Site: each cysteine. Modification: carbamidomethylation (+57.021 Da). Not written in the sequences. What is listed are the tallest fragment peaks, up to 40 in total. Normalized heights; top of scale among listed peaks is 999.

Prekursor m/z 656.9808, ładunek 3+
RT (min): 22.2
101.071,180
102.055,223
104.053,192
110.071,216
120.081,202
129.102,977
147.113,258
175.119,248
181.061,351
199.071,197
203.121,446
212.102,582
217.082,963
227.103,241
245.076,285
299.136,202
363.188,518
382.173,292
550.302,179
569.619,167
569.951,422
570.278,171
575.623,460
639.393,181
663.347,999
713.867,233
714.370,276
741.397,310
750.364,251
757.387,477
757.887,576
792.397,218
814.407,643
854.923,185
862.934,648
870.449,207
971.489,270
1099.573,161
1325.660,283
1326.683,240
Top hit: DEPNSTPEKTEQFYRK
Conf.: 0.99
Runners-up: none
Modified residues: none
Error: -1.0 ppm
Intensity explained: 68%
Source protein: Ribosomal L1 domain-containing protein 1 (RSL1D1, O76021)
What each peak is:
| m/z | ion |
|---|---|
| 101.071 | Q immonium |
| 102.055 | E immonium |
| 120.081 | F immonium |
| 129.102 | y1-18 |
| 147.113 | y1 |
| 212.102 | int. PN |
| 217.082 | a2 |
| 227.103 | int. EP |
| 245.076 | b2 |
| 299.136 | int. PNS |
| 550.302 | y8^2 |
| 575.623 | y14^3 |
| 663.347 | y10^2 |
| 713.867 | y11^2 |
| 714.370 | y11^2 M+1 |
| 741.397 | y5 |
| 757.387 | y12^2 |
| 757.887 | y12^2 M+1 |
| 814.407 | y13^2 |
| 862.934 | y14^2 |
| 870.449 | y6 |
| 971.489 | y7 |
| 1099.573 | y8 |

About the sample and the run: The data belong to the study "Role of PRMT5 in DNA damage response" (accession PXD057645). The biological material was derived from Homo sapiens. Enzyme used for proteolysis: trypsin. Note that the data were acquired on Orbitrap Exploris 240 with HCD fragmentation.